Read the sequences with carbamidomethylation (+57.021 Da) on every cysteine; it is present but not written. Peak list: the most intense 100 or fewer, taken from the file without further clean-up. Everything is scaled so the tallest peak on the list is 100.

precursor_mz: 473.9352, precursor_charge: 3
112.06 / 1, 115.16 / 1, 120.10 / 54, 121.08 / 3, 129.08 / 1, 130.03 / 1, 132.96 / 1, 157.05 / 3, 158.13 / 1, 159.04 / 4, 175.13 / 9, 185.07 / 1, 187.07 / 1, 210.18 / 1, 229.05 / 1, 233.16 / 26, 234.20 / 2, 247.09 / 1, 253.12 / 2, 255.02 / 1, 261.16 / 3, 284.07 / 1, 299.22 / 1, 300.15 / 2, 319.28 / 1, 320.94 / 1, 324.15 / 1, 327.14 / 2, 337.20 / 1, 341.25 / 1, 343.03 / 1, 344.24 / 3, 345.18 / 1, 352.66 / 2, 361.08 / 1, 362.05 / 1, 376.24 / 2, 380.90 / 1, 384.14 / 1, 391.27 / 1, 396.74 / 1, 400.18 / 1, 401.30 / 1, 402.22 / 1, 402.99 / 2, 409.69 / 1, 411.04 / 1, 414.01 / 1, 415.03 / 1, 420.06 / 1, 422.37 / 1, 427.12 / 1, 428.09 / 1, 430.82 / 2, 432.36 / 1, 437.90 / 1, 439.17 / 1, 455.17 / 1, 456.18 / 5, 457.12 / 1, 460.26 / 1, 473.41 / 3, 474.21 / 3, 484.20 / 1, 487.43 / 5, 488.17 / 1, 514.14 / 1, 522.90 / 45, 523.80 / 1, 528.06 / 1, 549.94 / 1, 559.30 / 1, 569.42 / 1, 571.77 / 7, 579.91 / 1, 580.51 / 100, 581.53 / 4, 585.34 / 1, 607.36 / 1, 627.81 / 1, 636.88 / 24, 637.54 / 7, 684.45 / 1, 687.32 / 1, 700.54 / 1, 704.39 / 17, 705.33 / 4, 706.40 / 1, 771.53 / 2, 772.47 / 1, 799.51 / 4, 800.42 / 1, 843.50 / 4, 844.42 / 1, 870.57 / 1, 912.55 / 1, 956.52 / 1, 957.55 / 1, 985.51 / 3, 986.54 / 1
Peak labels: {"580.51": "y9 2+", "120.10": "immonium F", "522.90": "y8 2+", "233.16": "a2", "636.88": "y10 2+", "704.39": "y5", "175.13": "y1", "487.43": "y7 2+", "843.50": "y6-NH3", "705.33": "y5 isotope", "159.04": "immonium W", "261.16": "b2", "157.05": "y1-H2O", "430.82": "y6 2+", "376.24": "b3", "844.42": "y6-NH3 isotope"}
Likeliest peptide: FLDAIRPFVWR (confidence 0.99)
Theoretical neutral mass: 1418.7823 Da; Bonds covered: 7 of 10; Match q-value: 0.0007

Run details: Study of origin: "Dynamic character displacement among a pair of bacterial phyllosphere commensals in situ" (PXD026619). The study's record names Rhizobium sp. Leaf68 and Sphingomonas sp. Leaf257. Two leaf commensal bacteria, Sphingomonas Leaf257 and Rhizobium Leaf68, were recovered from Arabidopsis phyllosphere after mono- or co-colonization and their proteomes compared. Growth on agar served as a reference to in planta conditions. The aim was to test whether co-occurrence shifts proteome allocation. Cell pellets lysed in urea with sonication, reduced, alkylated, trypsin digested, C18 desalted; analysed by nanoUPLC on Orbitrap Fusion Tribrid, 3% ACN/0.1% FA resolubilization. The proteins had been digested by trypsin. Measured on Orbitrap Fusion (HCD). Fragments were measured at unit resolution, so match them within 0.5 m/z.